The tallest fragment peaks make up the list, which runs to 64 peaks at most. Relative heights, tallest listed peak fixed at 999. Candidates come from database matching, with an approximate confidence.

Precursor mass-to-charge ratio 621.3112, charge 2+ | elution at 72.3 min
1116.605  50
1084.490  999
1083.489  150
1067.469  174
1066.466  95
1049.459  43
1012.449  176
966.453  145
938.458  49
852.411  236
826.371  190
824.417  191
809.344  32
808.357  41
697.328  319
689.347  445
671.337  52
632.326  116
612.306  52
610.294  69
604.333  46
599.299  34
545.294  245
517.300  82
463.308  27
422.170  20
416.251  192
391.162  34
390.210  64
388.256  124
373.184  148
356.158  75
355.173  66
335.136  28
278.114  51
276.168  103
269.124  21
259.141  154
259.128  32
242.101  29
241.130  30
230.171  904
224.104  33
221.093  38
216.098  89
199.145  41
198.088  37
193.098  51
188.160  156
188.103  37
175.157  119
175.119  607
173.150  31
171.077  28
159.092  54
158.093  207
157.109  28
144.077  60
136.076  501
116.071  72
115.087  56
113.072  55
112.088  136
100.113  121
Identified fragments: {"R-NH3 immonium": 112.088, "Y immonium": 136.076, "y1-H2O": 157.109, "y1-NH3": 158.093, "W immonium": 159.092, "y1": 175.119, "internal NT-CO": 188.103, "internal GY-CO": 193.098, "internal NT-H2O": 198.088, "internal NT": 216.098, "internal GY": 221.093, "tag ion": 230.171, "y2-NH3": 259.141, "y2": 276.168, "internal YN": 278.114, "internal GYN": 335.136, "y3-NH3": 373.184, "a1": 388.256, "y3": 390.210, "b1": 416.251, "internal SGYN": 422.170, "a2": 517.300, "b2": 545.294, "a3": 604.333, "y5": 610.294, "precursor-H2O(2+)": 612.306, "b3": 632.326, "b4-H2O": 671.337, "b4": 689.347, "y6": 697.328, "y7-H2O": 808.357, "y7-NH3": 809.344, "a5": 824.417, "y7": 826.371, "b5": 852.411, "a6": 938.458, "b6": 966.453}
Sequence: [TMT6plex]-WESGYNTR
Chance of being right: 99%
Elemental formula: C52[13C]4H81N14[15N]O17 | Precursor mass error: +3.1 ppm | Bond coverage: 7 of 7 | Neutral mass: 1240.608 Da

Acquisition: Protease for the digest: trypsin. Recorded on Q Exactive HF.